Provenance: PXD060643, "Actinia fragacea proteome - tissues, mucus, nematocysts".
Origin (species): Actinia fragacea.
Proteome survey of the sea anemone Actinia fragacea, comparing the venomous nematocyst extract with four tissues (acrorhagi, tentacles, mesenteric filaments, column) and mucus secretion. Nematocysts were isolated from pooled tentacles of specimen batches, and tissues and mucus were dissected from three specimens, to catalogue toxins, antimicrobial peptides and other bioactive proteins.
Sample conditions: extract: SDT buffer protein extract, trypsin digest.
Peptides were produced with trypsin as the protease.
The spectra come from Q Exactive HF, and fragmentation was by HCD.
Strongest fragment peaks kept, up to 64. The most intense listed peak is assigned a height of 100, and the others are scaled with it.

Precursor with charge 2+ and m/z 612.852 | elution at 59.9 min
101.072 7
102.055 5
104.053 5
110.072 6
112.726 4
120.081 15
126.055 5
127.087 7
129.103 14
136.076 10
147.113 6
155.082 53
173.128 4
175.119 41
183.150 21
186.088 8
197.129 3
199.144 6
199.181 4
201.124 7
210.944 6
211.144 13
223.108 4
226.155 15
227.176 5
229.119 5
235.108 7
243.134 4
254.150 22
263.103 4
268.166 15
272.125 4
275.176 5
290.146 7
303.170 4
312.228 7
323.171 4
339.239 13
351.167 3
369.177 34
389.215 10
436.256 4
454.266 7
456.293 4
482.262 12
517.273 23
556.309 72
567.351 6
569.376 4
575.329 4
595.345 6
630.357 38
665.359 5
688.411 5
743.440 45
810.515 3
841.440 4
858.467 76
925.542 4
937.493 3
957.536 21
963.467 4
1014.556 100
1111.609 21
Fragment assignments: {"175.12": "y1", "290.15": "y2", "389.22": "y3", "517.27": "y4", "630.36": "y5", "743.44": "y6", "858.47": "y7", "957.54": "y8", "1014.56": "y9", "1111.61": "y10", "556.31": "y10^2+", "211.14": "b2", "268.17": "b3", "482.26": "b5", "595.35": "b6", "841.44": "y7-17", "183.15": "a2", "454.27": "a5", "567.35": "a6", "127.09": "int PG-28", "155.08": "int PG", "199.18": "int LL-28", "201.12": "int DL-28", "227.18": "int LL", "229.12": "int DL", "254.15": "int PGV", "272.13": "int GVD", "369.18": "int PGVD", "101.07": "imm(Q)"}
Interpretation: LPGVDLLQVDR, 99%
Chemical formula: C54H93N15O17
Monoisotopic mass: 1223.6874 Da
Matched intensity: 77%
Bond coverage: 10 of 10
From protein: 60S ribosomal protein L4-like (LOC116300912, A0A6P8IGA8)
Position in protein: 222-232
Order taken from the database: none